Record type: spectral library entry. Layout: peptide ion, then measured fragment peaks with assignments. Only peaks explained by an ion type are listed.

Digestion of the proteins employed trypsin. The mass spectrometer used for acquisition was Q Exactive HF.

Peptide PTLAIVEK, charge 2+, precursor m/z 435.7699
773.478 | 7 (y7)
672.431 | 7 (y6)
559.347 | 6 (y5)
496.318 | 2 (b5)
488.308 | 3 (y4)
413.242 | 1 (internal AIVE)
399.262 | 3 (internal TLAI)
397.283 | 1 (internal LAIV)
383.230 | 6 (b4)
375.225 | 8 (y3)
312.192 | 2 (b3)
298.213 | 4 (internal LAI)
294.182 | 3 (b3-H2O)
286.176 | 7 (internal TLA)
284.198 | 2 (a3)
276.156 | 7 (y2)
258.145 | 6 (y2-H2O)
229.119 | 2 (internal VE)
215.139 | 6 (internal TL)
213.160 | 1 (internal IV)
199.108 | 11 (b2)
197.129 | 3 (internal TL-H2O)
187.144 | 2 (internal TL-CO)
185.165 | 1 (internal IV-CO)
185.129 | 4 (internal LA)
181.098 | 8 (b2-H2O)
171.113 | 18 (a2)
157.134 | 1 (internal LA-CO)
147.113 | 12 (y1)
130.087 | 6 (y1-NH3)
129.103 | 9 (y1-H2O)
102.056 | 9 (imm E)
86.097 | 23 (imm L/I)
84.081 | 6 (imm K-NH3)
84.045 | 3 (imm E-H2O)
74.061 | 1 (imm T)
72.082 | 10 (imm V)
70.066 | 100 (imm P)
ID confidence: 99%

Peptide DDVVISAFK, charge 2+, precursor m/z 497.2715
763.471 | 5 (y7)
664.405 | 19 (y6)
565.335 | 18 (y5)
452.251 | 14 (y4)
365.219 | 6 (y3)
330.130 | 13 (b3)
302.134 | 5 (a3)
294.182 | 15 (y2)
272.161 | 4 (internal ISA)
254.150 | 5 (internal ISA-H2O)
231.062 | 28 (b2)
213.160 | 6 (internal VI)
203.067 | 16 (a2)
201.124 | 10 (internal IS)
199.144 | 6 (internal VV)
185.165 | 7 (internal VI-CO)
183.113 | 4 (internal IS-H2O)
173.129 | 2 (internal IS-CO)
171.149 | 6 (internal VV-CO)
159.077 | 4 (internal SA)
147.113 | 15 (y1)
130.087 | 8 (y1-NH3)
129.103 | 16 (y1-H2O)
120.081 | 33 (imm F)
88.040 | 7 (a1)
86.097 | 67 (imm L/I)
84.081 | 12 (imm K-NH3)
72.082 | 100 (imm V)
ID confidence: 99%

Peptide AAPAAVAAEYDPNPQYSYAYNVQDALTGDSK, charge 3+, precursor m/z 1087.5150
2019.935 | 11 (y18)
1794.817 | 20 (y16)
1631.754 | 37 (y15)
1614.740 | 8 (y15-NH3)
1544.730 | 22 (y14)
1381.666 | 51 (y13)
1310.627 | 65 (y12)
1241.581 | 21 (b13)
1147.562 | 45 (y11)
1033.517 | 37 (y10)
1030.485 | 20 (b11)
1010.469 | 14 (y18^2)
934.450 | 55 (y9)
917.427 | 27 (y9-NH3)
915.463 | 20 (b10)
806.391 | 43 (y8)
752.395 | 39 (b9)
710.313 | 10 (internal PQYSYA)
691.368 | 44 (y7)
623.354 | 35 (b8)
620.328 | 33 (y6)
600.276 | 11 (internal PNPQY)
552.316 | 58 (b7)
507.240 | 74 (y5)
481.278 | 100 (b6)
476.215 | 11 (internal PQYS)
453.286 | 13 (a6)
437.214 | 18 (internal PNPQ)
410.241 | 51 (internal PAAVA)
406.195 | 39 (y4)
389.184 | 27 (internal PQY)
382.208 | 77 (b5)
354.215 | 14 (a5)
339.203 | 48 (internal PAAV)
322.140 | 10 (internal SYA)
313.187 | 9 (internal AAVA)
311.172 | 42 (b4)
278.114 | 12 (internal YN)
251.103 | 11 (internal YS)
242.151 | 9 (internal AAV)
240.135 | 69 (b3)
234.145 | 45 (y2)
226.119 | 77 (internal PQ)
ID confidence: 99%